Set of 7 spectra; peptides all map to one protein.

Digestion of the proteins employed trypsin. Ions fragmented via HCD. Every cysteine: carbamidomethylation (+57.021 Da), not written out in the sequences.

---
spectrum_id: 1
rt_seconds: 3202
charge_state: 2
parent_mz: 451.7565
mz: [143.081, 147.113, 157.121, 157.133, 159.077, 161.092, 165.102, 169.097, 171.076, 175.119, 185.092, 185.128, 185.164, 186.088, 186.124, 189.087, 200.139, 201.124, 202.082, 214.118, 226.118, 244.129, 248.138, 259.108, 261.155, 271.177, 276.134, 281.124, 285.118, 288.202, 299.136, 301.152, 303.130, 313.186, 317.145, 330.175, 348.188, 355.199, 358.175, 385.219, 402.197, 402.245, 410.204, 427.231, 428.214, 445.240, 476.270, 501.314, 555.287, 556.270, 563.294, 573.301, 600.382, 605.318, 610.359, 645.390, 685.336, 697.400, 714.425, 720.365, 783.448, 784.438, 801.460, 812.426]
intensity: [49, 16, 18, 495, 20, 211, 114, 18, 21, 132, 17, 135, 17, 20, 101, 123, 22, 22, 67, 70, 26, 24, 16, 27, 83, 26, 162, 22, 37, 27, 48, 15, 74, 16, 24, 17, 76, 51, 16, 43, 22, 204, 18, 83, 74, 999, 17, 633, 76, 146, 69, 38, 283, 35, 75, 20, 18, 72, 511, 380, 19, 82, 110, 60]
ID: TSNVVNLR
Chance of being right: 99%
Marked peaks: y4 (501.314); y6 (714.425); y5 (600.382); a2 (161.092); y3 (402.245); y1 (175.119); b2 (189.087); y7 (801.460); NV-CO internal (186.124); NVVN internal (427.231); y7-NH3 (784.438); b3 (303.130); y6-NH3 (697.400); NV internal (214.118); SN internal (202.082); y3-NH3 (385.219); b3-H2O (285.118); y2 (288.202); y2-NH3 (271.177); b4 (402.197); b2-H2O (171.076); y7-H2O (783.448); NVV internal (313.186); SNV internal (301.152)

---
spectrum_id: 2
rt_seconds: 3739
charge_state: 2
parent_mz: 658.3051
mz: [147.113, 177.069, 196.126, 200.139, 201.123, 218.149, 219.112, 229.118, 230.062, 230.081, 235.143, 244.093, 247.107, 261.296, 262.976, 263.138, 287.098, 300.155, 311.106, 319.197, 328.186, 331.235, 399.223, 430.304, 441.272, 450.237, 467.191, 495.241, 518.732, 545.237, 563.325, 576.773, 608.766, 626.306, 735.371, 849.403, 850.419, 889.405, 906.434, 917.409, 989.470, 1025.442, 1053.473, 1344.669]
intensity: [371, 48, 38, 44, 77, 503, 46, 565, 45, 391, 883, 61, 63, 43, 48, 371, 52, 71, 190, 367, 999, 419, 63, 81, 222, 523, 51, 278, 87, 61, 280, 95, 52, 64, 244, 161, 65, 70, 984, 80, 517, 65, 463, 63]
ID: VYM[Oxidation]GNGDIMTAK
Chance of being right: 99%
Marked peaks: y9 (906.434); a2 (235.143); DI internal (229.118); y4 (450.237); y10-CH4SO (989.470); y2 (218.149); y10 (1053.473); b2 (263.138); y1 (147.113); y3 (319.197); y5 (563.325); y7 (735.371); YM[Oxidation] internal (311.106); y8 (849.403); y11-CH4SO^2 (576.773); y10-NH3^2 (518.732); y2-NH3 (201.123); y9-NH3 (889.405); parent-CH4SO^2 (626.306); y11^2 (608.766); NGD internal (287.098); b4 (467.191); y2-H2O (200.139)

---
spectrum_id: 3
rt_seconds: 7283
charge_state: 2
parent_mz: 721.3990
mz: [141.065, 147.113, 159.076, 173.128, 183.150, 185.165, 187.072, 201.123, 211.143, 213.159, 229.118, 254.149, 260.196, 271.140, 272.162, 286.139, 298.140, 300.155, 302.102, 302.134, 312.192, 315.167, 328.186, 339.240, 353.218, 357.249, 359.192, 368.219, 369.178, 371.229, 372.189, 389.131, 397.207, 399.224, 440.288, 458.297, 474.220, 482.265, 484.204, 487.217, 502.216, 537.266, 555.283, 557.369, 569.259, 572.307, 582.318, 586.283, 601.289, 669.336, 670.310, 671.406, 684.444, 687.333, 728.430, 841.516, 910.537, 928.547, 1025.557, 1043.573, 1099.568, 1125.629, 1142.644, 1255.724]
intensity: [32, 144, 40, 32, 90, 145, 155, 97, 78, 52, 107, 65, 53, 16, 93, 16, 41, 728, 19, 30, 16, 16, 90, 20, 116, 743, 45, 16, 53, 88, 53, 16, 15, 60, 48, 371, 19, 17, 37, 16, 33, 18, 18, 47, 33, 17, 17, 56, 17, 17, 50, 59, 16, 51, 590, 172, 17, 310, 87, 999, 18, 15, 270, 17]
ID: ADLVDSLGNVTPIK
Chance of being right: 99%
Marked peaks: y10 (1043.573); y3 (357.249); b3 (300.155); y7 (728.430); y4 (458.297); y9 (928.547); y11 (1142.644); y8 (841.516); b2 (187.072); LV-CO internal (185.165); y1 (147.113); DL internal (229.118); SL internal (201.123); a3 (272.162); PI-CO internal (183.150); DLV internal (328.186); a4 (371.229); y10-H2O (1025.557); PI internal (211.143); b4 (399.224); y6 (671.406); y2 (260.196); SLGN internal (372.189); LV internal (213.159); y4-H2O (440.288); y5 (557.369); a2 (159.076); SL-CO internal (173.128); VDS internal (302.134); y3-H2O (339.240); y12 (1255.724); y9-H2O (910.537); GNV internal (271.140); TPI internal (312.192); NVT internal (315.167)

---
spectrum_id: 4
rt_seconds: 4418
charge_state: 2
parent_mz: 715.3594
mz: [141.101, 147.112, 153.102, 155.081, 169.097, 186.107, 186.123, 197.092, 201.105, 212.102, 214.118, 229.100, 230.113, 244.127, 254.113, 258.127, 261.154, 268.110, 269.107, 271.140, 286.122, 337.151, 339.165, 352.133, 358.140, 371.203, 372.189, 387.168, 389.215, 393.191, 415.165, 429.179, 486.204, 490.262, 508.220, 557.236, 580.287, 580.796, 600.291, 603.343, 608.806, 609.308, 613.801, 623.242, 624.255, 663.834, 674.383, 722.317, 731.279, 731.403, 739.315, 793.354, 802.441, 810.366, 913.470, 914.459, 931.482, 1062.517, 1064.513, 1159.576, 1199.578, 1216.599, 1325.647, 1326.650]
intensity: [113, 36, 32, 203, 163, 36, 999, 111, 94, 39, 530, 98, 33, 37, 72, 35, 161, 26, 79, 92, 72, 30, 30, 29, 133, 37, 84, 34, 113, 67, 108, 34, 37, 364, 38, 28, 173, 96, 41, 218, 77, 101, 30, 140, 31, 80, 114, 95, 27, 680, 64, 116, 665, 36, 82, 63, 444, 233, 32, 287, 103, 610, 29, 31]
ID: NVGPMEAGALTQNK
Chance of being right: 99%
Marked peaks: a2 (186.123); y7 (731.403); y8 (802.441); y12 (1216.599); b2 (214.118); y9 (931.482); y4 (490.262); y11 (1159.576); y10 (1062.517); y5 (603.343); GP internal (155.081); y11^2 (580.287); y2 (261.154); PME internal (358.140); y6 (674.383); y3 (389.215); b2-NH3 (197.092); GPME internal (415.165); y12-NH3 (1199.578); y12^2 13C (609.308); PM internal (229.100); PM-CO internal (201.105); b3 (271.140); y3-NH3 (372.189); y9-H2O (913.470); y12^2 (608.806); b3-NH3 (254.113); GPM internal (286.122); b8-NH3 (739.315); y9-NH3 (914.459); y12-NH3^2 (600.291); TQ-H2O internal (212.102); y2-NH3 (244.127); PMEAG internal (486.204); y3-H2O (371.203); y1 (147.112); PMEA internal (429.179); TQ internal (230.113); PMEAGA internal (557.236)

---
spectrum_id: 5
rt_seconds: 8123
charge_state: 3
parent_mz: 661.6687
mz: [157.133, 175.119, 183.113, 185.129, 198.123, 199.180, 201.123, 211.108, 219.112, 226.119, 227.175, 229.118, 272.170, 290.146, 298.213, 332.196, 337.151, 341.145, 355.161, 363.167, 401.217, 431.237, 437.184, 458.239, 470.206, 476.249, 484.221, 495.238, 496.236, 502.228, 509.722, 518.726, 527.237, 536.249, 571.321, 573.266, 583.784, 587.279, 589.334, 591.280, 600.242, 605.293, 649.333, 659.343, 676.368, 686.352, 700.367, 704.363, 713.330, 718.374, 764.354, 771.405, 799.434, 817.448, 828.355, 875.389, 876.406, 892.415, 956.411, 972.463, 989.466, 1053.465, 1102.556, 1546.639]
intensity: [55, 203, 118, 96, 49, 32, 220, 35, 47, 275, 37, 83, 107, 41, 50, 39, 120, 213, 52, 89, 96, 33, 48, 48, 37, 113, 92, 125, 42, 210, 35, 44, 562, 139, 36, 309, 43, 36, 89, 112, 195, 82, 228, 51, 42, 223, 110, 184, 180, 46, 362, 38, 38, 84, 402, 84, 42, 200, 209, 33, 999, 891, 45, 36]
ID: EVGSFALLIPQDLYM[Oxidation]DR
Chance of being right: 99%
Marked peaks: y8-CH4SO (989.466); y8 (1053.465); y8^2 (527.237); y6 (828.355); y6-CH4SO (764.354); b6-H2O (573.266); PQ internal (226.119); y5-CH4SO (649.333); b7-H2O (686.352); a2 (201.123); PQD internal (341.145); b5-H2O (502.228); y7 (956.411); y1 (175.119); y7-CH4SO (892.415); y4 (600.242); b7 (704.363); y5 (713.330); y4-CH4SO (536.249); y8-CH4SO^2 (495.238); b6 (591.280); AL internal (185.129); GSFA internal (363.167); b8 (817.448); b2 (229.118); AL-CO internal (157.133); b4-H2O (355.161); ALL internal (298.213); PQ-CO internal (198.123); y3 (437.184); FA internal (219.112); y9-CH4SO (1102.556); y8-NH3^2 (518.726); y9^2 (583.784); a7 (676.368); y2 (290.146); FAL internal (332.196); b8-H2O (799.434); LL internal (227.175); b2-H2O (211.108); LL-CO internal (199.180)

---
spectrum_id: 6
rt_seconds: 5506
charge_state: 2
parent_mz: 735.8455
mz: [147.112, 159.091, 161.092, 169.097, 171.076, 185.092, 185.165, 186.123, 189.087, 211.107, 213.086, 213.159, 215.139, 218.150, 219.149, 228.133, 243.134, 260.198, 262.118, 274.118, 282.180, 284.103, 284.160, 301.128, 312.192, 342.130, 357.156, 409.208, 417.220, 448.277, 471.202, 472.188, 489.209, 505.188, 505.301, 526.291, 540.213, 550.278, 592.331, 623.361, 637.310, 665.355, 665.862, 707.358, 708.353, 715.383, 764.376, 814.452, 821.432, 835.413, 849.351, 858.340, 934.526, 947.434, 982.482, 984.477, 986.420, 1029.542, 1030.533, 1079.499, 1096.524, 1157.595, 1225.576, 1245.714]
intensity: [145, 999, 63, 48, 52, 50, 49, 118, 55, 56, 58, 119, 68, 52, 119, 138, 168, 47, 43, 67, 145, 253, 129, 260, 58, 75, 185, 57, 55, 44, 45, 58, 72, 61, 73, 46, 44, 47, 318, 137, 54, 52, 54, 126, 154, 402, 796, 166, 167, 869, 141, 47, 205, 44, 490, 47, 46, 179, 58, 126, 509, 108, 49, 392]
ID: TSWNFAGDSGSTIK
Chance of being right: 99%
Marked peaks: imm(W) (159.091); y9 (835.413); y8 (764.376); y11 (1096.524); y10 (982.482); y6 (592.331); WN internal (301.128); b3-H2O (357.156); y1 (147.112); y7 (707.358); y11-NH3 (1079.499); y5 (505.301); b4 (489.209); TI internal (215.139); SW internal (274.118); a2 (161.092); b4-NH3 (472.188); y9-H2O^2 (409.208); b2 (189.087); b2-H2O (171.076); y2 (260.198); b4-H2O (471.202); y4 (448.277); NF internal (262.118)
Apparently also in the isolation window: LETTVPDEYQGSAVGQINQR (3+, m/z 735.70): b2 (243.134); y3 (417.220); y6 (715.383); y7 (814.452); y10 (1029.542); y11 (1157.595)

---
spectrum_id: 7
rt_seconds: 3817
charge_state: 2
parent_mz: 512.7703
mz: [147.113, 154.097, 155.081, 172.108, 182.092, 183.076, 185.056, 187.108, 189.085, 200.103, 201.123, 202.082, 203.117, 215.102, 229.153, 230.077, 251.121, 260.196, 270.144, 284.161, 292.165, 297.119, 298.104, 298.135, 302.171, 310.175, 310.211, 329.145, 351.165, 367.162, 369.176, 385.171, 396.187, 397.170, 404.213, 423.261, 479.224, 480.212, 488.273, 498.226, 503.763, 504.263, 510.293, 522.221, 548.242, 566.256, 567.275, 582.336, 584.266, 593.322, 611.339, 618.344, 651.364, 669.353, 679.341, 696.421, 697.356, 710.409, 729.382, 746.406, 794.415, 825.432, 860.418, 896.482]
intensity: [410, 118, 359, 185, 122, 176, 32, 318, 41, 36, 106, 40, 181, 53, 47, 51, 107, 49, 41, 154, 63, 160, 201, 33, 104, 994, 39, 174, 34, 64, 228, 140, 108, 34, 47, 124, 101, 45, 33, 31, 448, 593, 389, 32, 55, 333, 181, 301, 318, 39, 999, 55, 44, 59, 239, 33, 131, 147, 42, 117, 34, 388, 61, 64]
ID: QADVTSIYK
Chance of being right: 99%
Marked peaks: y5 (611.339); y2 (310.175); parent-NH3^2 (504.263); parent-H2O^2 (503.763); y1 (147.113); y4 (510.293); y7 (825.432); DV-CO internal (187.108); b6-H2O (584.266); b3-NH3 (298.104); a2 (172.108); b2-NH3 (183.076); b3-H2O (297.119); TSI-H2O internal (284.161); y6 (710.409); b7-H2O (697.356); y3 (423.261); b2-H2O (182.092); b4-H2O (396.187); VT internal (201.123); TSI internal (302.171); y8 (896.482); y2-H2O (292.165); b8-H2O (860.418); DV internal (215.102); y7-H2O^2 (404.213); TS internal (189.085); y5-H2O (593.322); b2 (200.103); b4-NH3 (397.170); b5-NH3 (498.226)

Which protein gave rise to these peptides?
Uncharacterized protein (Bd2212, Q6ML11, Bdellovibrio bacteriovorus).

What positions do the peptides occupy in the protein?
TSNVVNLR (44-51), NVGPMEAGALTQNK (115-128), ADLVDSLGNVTPIK (197-210), EVGSFALLIPQDLYMDR (228-244), VYMGNGDIMTAK (311-322), QADVTSIYK (388-396), TSWNFAGDSGSTIK (797-810).

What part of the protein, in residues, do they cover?
9% of the protein: 88 of 995 residues.